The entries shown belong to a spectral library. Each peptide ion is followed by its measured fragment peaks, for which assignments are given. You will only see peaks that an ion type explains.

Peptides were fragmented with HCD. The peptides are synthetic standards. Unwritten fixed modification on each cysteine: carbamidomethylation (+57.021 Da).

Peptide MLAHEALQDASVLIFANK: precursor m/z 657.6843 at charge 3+
mass=653.3057, height=100 [b6]
mass=129.1020, height=100 [y1-H2O]
mass=479.2630, height=98 [y4]
mass=705.4258, height=81 [y6]
mass=261.1557, height=80 [y2]
mass=766.3908, height=80 [b7]
mass=592.3481, height=76 [y5]
mass=332.1930, height=65 [y3]
mass=120.0805, height=57 [Imm-F]
mass=147.1126, height=54 [y1]
mass=891.5379, height=42 [y8]
mass=582.2722, height=42 [b5]
mass=505.2436, height=39 [b9++]
mass=1150.5316, height=38 [b11-NH3]
mass=1149.5380, height=38 [b11-H2O]
mass=217.1353, height=37 [a2]
mass=101.0705, height=34 [Imm-Q]
mass=110.0712, height=31 [Imm-H]
mass=199.1803, height=31 [internal LI-CO]
mass=227.1745, height=28 [internal LI]
mass=338.1457, height=26 [internal AHE]
mass=300.1929, height=26 [internal SVL]
mass=104.0527, height=23 [Imm-M]
mass=894.4338, height=23 [b8]
mass=462.2391, height=23 [y4-NH3]
mass=244.1302, height=22 [y2-NH3]
mass=804.4924, height=20 [y7]
mass=453.2274, height=20 [b4]
mass=244.0921, height=19 [internal QD]
Confidence: 99%